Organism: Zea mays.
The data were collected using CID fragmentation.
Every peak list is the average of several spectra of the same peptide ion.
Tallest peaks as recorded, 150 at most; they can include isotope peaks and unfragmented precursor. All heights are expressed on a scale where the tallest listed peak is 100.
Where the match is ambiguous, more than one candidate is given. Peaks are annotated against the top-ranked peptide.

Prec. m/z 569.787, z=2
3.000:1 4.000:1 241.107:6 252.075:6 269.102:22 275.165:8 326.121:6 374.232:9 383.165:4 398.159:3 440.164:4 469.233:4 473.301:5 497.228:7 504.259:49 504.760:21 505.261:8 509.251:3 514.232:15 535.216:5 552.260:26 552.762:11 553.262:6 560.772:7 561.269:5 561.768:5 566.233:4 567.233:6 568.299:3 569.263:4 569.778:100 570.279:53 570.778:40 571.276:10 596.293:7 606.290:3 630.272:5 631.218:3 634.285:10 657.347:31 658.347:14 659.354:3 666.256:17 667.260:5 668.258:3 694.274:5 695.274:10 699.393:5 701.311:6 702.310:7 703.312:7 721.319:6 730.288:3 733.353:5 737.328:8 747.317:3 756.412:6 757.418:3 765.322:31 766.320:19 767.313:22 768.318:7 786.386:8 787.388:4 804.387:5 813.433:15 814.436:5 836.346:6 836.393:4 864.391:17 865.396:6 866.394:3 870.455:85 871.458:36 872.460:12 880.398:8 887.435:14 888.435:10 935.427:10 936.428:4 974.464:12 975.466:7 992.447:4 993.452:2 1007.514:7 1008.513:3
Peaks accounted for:
| m/z | ion |
|---|---|
| 569.778 | p++ |
| 870.455 | y(10) |
| 570.279 | p++ iso1 |
| 504.259 | y(11)++ |
| 570.778 | p++ iso2 |
| 871.458 | y(10) iso1 |
| 765.322 | b(8) |
| 269.102 | b(2) |
| 504.760 | y(11)++ iso1 |
| 766.320 | b(8) iso1 |
| 864.391 | b(9) |
| 666.256 | b(7) |
| 813.433 | y(9) |
| 872.460 | y(10) iso2 |
| 571.276 | p++ iso3 |
| 935.427 | b(10) |
| 374.232 | y(4) |
| 275.165 | y(3) |
| 505.261 | y(11)++ iso2 |
| 737.328 | a(8) |
| 1007.514 | y(11) |
| 560.772 | p-H2O++ |
| 241.107 | a(2) |
| 756.412 | y(8) |
| 865.396 | b(9) iso1 |
| 326.121 | b(3) |
| 667.260 | b(7) iso1 |
| 699.393 | y(7) |
| 561.768 | p-H2O++ iso2 |
| 814.436 | y(9) iso1 |
| 473.301 | y(5) |
| 561.269 | p-H2O++ iso1 |
| 440.164 | b(5) |
| 936.428 | b(10) iso1 |
| 836.393 | a(9) |
| 383.165 | b(8)++ |
| 992.447 | b(11) |
| 866.394 | b(9) iso2 |
| 747.317 | b(8)-H2O |
| 1008.513 | y(11) iso1 |
| 757.418 | y(8) iso1 |
| 668.258 | b(7) iso2 |
| 993.452 | b(11) iso1 |
Proposed sequence: MHGGGPEVVAGK (confidence 99%)
Bond coverage: 10 of 11
Residues the ladder does not order: P6-E7